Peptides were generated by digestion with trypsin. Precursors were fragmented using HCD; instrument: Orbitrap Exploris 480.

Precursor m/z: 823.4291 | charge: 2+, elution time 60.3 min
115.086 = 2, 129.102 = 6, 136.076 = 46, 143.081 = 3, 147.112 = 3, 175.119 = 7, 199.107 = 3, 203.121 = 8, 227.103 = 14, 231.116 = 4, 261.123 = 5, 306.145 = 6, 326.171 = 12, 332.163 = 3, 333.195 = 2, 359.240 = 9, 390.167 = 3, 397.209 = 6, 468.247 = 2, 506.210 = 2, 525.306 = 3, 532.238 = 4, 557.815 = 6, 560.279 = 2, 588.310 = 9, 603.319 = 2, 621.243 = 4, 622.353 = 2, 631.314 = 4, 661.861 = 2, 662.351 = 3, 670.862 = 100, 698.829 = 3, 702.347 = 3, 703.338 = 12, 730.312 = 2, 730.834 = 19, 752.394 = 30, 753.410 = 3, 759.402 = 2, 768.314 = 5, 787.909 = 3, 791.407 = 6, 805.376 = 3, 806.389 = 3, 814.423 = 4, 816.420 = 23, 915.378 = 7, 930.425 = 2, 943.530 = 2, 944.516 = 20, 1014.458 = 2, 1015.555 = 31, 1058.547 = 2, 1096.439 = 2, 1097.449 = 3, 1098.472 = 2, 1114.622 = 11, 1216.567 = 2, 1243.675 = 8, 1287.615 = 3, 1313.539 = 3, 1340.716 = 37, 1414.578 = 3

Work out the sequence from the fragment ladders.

The precursor ion at m/z 823.4291 carries charge 2+, so its neutral mass is 1644.844 Da.

y-ion ladder, read starting at the C-terminus, from H2O plus a proton (19.018):
y1 175.119: +156.101 = R
y3 359.240: +184.121 = a gap, perhaps A + L/I
y5 588.310: +229.070 = a gap, perhaps D + N
y6 703.338: +115.028 = D
y7 816.420: +113.082 = L/I
y8 944.516: +128.096 = K
y9 1015.555: +71.039 = A
y10 1114.622: +99.067 = V
y11 1243.675: +129.053 = E
y12 1340.716: +97.041 = P
Whole peptide (MH+) minus the last y ion: 305.13 = a stretch of undetermined residues

b ladder as read from the N-terminus, with a proton (1.007) as the base:
b2 143.081: +142.074 = perhaps A + A
b3 306.145: +163.064 = Y
b5 532.238: +226.093 = a gap, perhaps E + P
b6 631.314: +99.076 = V
b7 702.347: +71.033 = A
b9 943.530: +241.183 = a gap, perhaps K + L/I
b10 1058.547: +115.017 = D
b12 1287.615: +229.068 = a gap, perhaps D + N
From the final b ion to the whole peptide (MH+ minus water): 340.23 = a stretch of undetermined residues

Sequence with mass gaps: {142.074}YPEVAKLD{229.068}{184.121}R. L = Leu or Ile.

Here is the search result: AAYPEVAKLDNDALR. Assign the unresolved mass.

- AA: calculated 142.074, observed 142.074
- ND: calculated 229.070, observed 229.068
- AL: calculated 184.121, observed 184.121
The peptide's calculated mass is 1644.847 Da.

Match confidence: 0.99
Peak labels: 115.086 = a2; 136.076 = immonium Y; 143.081 = b2; 175.119 = y1; 199.107 = internal PE-CO; 227.103 = internal PE; 261.123 = internal YP; 306.145 = b3; 326.171 = internal PEV; 332.163 = internal AYP; 359.240 = y3; 390.167 = internal YPE; 397.209 = internal PEVA; 525.306 = internal PEVAK; 532.238 = b5; 557.815 = y10(2+); 588.310 = y5; 631.314 = b6; 661.861 = y12-H2O(2+); 662.351 = y12-NH3(2+); 670.862 = y12(2+); 702.347 = b7; 703.338 = y6; 752.394 = y13(2+); 787.909 = y14(2+); 814.423 = p-H2O(2+); 816.420 = y7; 943.530 = b9; 944.516 = y8; 1015.555 = y9; 1058.547 = b10; 1114.622 = y10; 1243.675 = y11; 1287.615 = b12; 1340.716 = y12